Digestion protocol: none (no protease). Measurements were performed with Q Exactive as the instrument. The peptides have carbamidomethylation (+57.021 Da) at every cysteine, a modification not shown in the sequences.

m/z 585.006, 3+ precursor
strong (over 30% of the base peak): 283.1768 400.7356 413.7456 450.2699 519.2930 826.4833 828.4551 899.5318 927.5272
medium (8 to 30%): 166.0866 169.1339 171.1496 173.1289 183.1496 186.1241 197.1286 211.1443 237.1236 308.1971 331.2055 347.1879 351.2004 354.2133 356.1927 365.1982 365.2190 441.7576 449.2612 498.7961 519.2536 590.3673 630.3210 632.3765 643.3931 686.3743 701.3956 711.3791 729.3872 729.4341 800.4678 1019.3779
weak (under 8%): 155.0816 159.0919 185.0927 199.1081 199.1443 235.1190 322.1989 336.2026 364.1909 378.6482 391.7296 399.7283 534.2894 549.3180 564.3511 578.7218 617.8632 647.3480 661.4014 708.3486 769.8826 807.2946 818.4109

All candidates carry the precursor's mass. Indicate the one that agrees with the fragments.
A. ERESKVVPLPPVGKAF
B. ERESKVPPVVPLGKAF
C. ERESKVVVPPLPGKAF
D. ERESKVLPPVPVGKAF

The answer is ERESKVVVPPLPGKAF, option C. The matched b and y ions number 7 for A, 7 for B, 14 for C and 6 for D.

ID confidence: confident
Assigned peaks:
internal-PG: 155.08
y1: 166.09
internal-VP-28: 169.13
internal-VV-28: 171.15
internal-PL-28: 183.15
internal-GK: 186.12
internal-VP: 197.13
internal-VV: 199.14
internal-PL: 211.14
y2: 237.12
internal-PGK: 283.18
internal-PPL: 308.20
internal-PGKA: 354.21
b6-18^2+: 356.19
b6^2+: 365.20
y3: 365.22
y8^2+: 413.75
y5: 519.29
internal-PLPGKA: 564.35
internal-PPLPGK: 590.37
b11^2+: 617.86
b5: 630.32
y6: 632.38
y13-17^2+: 661.40
a6: 701.40
b6-18: 711.38
b6: 729.39
y7: 729.43
a7: 800.47
y8: 826.48
b7: 828.46
a8: 899.53
b8: 927.53